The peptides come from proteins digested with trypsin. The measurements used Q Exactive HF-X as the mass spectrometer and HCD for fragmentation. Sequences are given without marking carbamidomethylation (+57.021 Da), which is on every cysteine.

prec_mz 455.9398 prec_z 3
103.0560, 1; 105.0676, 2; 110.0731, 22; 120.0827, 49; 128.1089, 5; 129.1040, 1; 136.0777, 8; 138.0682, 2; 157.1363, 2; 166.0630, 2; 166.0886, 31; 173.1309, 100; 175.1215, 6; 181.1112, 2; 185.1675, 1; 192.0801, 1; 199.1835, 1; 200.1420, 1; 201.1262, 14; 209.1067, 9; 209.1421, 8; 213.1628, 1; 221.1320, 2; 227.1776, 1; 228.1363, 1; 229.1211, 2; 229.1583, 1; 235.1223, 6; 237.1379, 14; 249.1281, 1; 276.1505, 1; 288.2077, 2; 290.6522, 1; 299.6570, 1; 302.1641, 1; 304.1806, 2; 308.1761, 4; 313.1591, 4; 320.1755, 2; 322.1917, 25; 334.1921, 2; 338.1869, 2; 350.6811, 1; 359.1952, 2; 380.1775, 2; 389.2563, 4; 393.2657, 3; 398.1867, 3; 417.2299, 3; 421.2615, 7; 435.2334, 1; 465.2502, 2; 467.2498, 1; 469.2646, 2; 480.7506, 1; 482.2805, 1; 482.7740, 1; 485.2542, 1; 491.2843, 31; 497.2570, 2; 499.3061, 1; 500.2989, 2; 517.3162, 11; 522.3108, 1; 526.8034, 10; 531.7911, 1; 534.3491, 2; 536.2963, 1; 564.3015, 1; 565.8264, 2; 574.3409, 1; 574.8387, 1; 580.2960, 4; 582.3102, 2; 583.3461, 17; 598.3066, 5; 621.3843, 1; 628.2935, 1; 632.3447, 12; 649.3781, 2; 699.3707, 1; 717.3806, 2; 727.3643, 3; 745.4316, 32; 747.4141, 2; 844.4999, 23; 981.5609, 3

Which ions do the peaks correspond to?
y1 (175.1215), y2 (288.2077), y3 (389.2563), y4 (517.3162), y5 (632.3447), y6 (745.4316), y7 (844.4999), y8 (981.5609), y8++ (491.2843), y9++ (526.8034), y10++ (583.3461), b2 (201.1262), b5 (522.3108), b6 (621.3843), y4-H2O (499.3061), y8-H2O++ (482.2805), y8-NH3++ (482.7740), y10-H2O++ (574.3409), y10-NH3++ (574.8387), a2 (173.1309), internal-AH-CO (181.1112), internal-VL-CO (185.1675), internal-IL-CO (199.1835), internal-AH (209.1067), internal-HV-CO (209.1421), internal-VL (213.1628), internal-IL (227.1776), internal-LD (229.1211), internal-HV (237.1379), internal-AHV (308.1761), internal-LAH (322.1917), internal-LAHV (421.2615), internal-HVLD (465.2502), immonium H (110.0731)

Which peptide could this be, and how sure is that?
SILAHVLDQTLR [almost certain, 99%]

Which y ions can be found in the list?
y1, y2, y3, y4, y5, y6, y7, y8, y9 and y10.

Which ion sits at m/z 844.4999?
It is y7 at m/z 844.4999: the last 7 residues (VLDQTLR), charge 1+.

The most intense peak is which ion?
The peak at m/z 173.1309 belongs to a2, i.e. the first 2 residues (SI), charge 1+, minus CO.

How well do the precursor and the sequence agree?
The m/z calculates to 455.9331, so the error is +14.6 ppm.